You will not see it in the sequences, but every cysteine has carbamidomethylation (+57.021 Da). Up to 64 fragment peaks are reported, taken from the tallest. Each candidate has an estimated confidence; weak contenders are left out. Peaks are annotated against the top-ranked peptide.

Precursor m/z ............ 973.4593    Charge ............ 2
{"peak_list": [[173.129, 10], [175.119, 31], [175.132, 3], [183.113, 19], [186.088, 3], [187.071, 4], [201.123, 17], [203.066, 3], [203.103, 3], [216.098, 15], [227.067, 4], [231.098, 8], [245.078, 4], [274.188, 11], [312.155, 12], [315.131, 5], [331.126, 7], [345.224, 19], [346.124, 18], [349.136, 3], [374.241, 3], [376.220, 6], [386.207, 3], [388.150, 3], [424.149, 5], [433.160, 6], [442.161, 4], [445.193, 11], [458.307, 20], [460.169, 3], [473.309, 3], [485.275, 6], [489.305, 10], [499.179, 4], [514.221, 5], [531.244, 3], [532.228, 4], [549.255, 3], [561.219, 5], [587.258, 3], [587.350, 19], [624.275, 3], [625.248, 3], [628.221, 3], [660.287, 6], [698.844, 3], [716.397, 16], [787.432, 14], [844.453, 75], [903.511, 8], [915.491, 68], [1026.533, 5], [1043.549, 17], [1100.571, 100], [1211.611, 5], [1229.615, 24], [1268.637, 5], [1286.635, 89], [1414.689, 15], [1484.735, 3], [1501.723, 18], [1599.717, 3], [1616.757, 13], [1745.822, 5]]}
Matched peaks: y1 at 175.119 | y2 at 274.188 | y3 at 345.224 | y4 at 458.307 | y5 at 587.350 | y6 at 716.397 | y7 at 787.432 | y8 at 844.453 | y9 at 915.491 | y10 at 1043.549 | y11 at 1100.571 | y12 at 1229.615 | y13 at 1286.635 | y14 at 1414.689 | y15 at 1501.723 | y16 at 1616.757 | b2 at 201.123 | b4 at 445.193 | b5 at 532.228 | b6 at 660.287 | y12-H2O at 1211.611 | y14-H2O²⁺ at 698.844 | y16-NH3 at 1599.717 | b2-H2O at 183.113 | b3-H2O at 312.155 | a2 at 173.129 | internal-QG at 186.088 | internal-GE at 187.071 | internal-DS at 203.066 | internal-TE-CO at 203.103 | internal-SQ at 216.098 | internal-ED-H2O at 227.067 | internal-TE at 231.098 | internal-ED at 245.078 | internal-QGE at 315.131 | internal-DSQ at 331.126 | internal-TED at 346.124 | internal-TEDS at 433.160 | internal-EDSQ at 460.169
Candidate: VTEDSQGEGQAGAEELAVR
Estimated confidence: near certain, 99%
Other candidates: none
PTMs: none
Calculated mass: 1944.9025 Da
Error: +0.8 ppm
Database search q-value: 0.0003
Measured neutral mass: 1944.904 Da

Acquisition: Organism: Canis lupus familiaris. Enzyme: trypsin. Instrument for these spectra: Q Exactive Plus.